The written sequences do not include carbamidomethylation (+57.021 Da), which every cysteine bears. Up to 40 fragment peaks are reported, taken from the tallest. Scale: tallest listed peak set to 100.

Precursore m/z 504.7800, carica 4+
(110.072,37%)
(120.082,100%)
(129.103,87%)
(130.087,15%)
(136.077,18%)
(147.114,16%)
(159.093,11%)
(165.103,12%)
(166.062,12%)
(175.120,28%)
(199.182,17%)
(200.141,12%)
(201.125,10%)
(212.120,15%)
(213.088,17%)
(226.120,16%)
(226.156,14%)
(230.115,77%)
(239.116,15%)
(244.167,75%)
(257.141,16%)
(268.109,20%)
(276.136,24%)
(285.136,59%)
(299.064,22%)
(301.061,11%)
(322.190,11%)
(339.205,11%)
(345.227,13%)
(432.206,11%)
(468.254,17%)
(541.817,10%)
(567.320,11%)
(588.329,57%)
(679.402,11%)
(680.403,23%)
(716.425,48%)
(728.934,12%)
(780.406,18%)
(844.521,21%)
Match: FHFQVFKTHKKGWGLR
Estimated confidence: 90%
Modified residues: none; Chemical formula: C98H142N28O19; Mass error: -4.8 ppm; Matched intensity: 46%; Bonds covered: 10 of 15; From protein: Histone-lysine N-methyltransferase SETMAR (SETMAR, Q53H47); Protein positions: 139-154; Order not fixed by the main ion series: F1-H2, F6-K7, T8-H9, G12-W13, G14-L15
Interpreted peaks: 110.072: imm H; 120.082: imm F; 159.093: imm W; 175.120: y1; 239.116: internal TH; 257.141: a2; 276.136: internal FQ; 285.136: b2; 345.227: y3; 432.206: b3; 541.817: y9++; 588.329: y5; 679.402: y11++; 716.425: y6; 728.934: y12++; 844.521: y7

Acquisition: This sample is of Homo sapiens origin. Which fragmentation method? HCD.